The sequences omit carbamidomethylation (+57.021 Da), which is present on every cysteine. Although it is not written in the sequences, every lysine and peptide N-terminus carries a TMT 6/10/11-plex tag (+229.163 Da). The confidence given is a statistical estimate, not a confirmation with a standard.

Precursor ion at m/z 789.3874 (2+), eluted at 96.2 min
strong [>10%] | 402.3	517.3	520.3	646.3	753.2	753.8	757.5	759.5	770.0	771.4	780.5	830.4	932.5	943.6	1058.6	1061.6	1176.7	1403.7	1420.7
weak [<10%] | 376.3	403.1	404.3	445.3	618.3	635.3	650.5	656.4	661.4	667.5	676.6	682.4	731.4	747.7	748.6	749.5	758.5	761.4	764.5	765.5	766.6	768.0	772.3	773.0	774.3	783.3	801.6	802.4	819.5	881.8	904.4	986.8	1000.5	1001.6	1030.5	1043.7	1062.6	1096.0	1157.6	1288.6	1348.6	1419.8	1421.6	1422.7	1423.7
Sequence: GDDELAIDVMDR - 0.99
Modified residues: only the fixed ones | Chemical formula: C62[13C]4H109N16[15N]O25S | Error: -0.2 ppm | Cleavages seen: 10 of 11 | Protein: Protein furry homolog-like (FRYL, O94915) | Residues: 725-736 | Protein's organism: Homo sapiens | Observed mass: 1576.760 Da
Peak assignments: 1058.6 is b(8)+, 520.3 is y(4)+, 517.3 is b(3)+, 1061.6 is y(9)+, 1403.7 is b(11)+, 830.4 is b(6)+, 780.5 is precursor-H2O++, 943.6 is b(7)+, 646.3 is b(4)+, 1176.7 is y(10)+, 759.5 is b(5)+, 402.3 is b(2)+, 932.5 is y(8)+, 1157.6 is b(9)+, 635.3 is y(5)+, 819.5 is y(7)+, 404.3 is y(3)-NH3+, 1288.6 is b(10)+, 1062.6 is y(9)+ iso1

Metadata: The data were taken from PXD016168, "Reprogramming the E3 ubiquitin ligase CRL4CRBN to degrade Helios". organism=Homo sapiens. Sample details: run type: fraction series; strain: Jurkat; material: cells; health: T-cell acute lymphoblastic leukemia cell line; time: 4 hours; tmt channels: vehicle (DMSO) x3, ALV1 1 µM, ALV2 1 µM; fraction: 11. The sample was digested using trypsin. Mass spectrometer Orbitrap Fusion Lumos, fragmentation CID. Fragment tolerance: 0.5 m/z.